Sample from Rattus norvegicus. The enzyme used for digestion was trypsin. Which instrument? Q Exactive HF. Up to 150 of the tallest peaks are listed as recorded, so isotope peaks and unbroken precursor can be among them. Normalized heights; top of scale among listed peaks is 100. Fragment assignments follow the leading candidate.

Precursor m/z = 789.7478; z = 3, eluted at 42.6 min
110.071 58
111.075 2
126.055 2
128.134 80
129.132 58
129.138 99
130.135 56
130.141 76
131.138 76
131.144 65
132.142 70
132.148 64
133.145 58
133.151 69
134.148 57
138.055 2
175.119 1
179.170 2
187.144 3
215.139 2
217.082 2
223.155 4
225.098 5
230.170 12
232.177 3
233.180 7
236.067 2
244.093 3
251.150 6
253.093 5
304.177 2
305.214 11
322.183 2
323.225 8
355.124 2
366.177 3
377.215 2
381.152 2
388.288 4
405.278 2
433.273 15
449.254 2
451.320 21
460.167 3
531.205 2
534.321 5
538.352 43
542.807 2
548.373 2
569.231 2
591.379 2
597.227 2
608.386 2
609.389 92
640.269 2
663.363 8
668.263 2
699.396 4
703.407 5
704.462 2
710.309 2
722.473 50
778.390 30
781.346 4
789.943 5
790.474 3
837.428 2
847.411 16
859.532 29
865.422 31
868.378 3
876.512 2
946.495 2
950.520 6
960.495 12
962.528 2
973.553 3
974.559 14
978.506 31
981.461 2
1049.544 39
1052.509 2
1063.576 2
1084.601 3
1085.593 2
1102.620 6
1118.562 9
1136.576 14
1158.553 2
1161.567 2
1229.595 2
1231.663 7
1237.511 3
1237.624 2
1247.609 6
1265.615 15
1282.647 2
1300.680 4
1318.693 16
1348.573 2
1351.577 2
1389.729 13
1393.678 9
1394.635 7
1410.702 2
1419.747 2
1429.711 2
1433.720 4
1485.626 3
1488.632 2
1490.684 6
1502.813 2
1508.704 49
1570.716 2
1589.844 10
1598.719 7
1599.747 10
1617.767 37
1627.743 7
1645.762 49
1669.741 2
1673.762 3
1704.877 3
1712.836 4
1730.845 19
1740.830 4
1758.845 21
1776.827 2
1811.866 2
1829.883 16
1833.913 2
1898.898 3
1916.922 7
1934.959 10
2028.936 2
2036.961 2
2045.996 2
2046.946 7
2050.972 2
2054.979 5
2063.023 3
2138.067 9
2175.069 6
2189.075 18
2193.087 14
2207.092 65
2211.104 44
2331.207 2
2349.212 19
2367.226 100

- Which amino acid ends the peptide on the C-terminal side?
  Lysine, symbol K.

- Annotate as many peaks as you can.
  451.320: y1+, 538.352: y2+, 609.389: y3+, 722.473: y4+, 859.532: y5+, 974.559: y6+, 1102.620: y7+, 1231.663: y8+, 1318.693: y9+, 1389.729: y10+, 1502.813: y11+, 1589.844: y12+, 1704.877: y13+, 1833.913: y14+, 1934.959: y15+, 433.273: b1+, 534.321: b2+, 663.363: b3+, 778.390: b4+, 865.422: b5+, 978.506: b6+, 1049.544: b7+, 1136.576: b8+, 1265.615: b9+, 1393.678: b10+, 1508.704: b11+, 1645.762: b12+, 1758.845: b13+, 1829.883: b14+, 1916.922: b15+, 591.379: y3-H2O+, 704.462: y4-H2O+, 1084.601: y7-H2O+, 542.807: y7-H2O++, 1300.680: y9-H2O+, 847.411: b5-H2O+, 960.495: b6-H2O+, 1118.562: b8-H2O+, 1247.609: b9-H2O+, 1490.684: b11-H2O+, 1627.743: b12-H2O+, 1740.830: b13-H2O+, 1811.866: b14-H2O+, 1898.898: b15-H2O+, 405.278: a1+, 837.428: a5+, 1237.624: a9+, 1617.767: a12+, 1730.845: a13+, 2367.226: precursor+, 217.082: int(SE), 223.155: int(HL-CO), 225.098: int(DH-CO), 244.093: int(QD), 251.150: int(HL), 253.093: int(DH), 366.177: int(DHL), 381.152: int(QDH), 460.167: int(SEQD), 110.071: Imm-H, 305.214: whole tag, 128.134: reporter, 129.132: reporter, 129.138: reporter, 130.135: reporter, 130.141: reporter, 131.138: reporter, 131.144: reporter, 132.142: reporter, 132.148: reporter, 133.145: reporter, 133.151: reporter, 134.148: reporter, 111.075: Imm-H M+1

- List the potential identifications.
  (+304.21)-QTEDSLASEQDHLASK(+304.21)
Conf.: 99%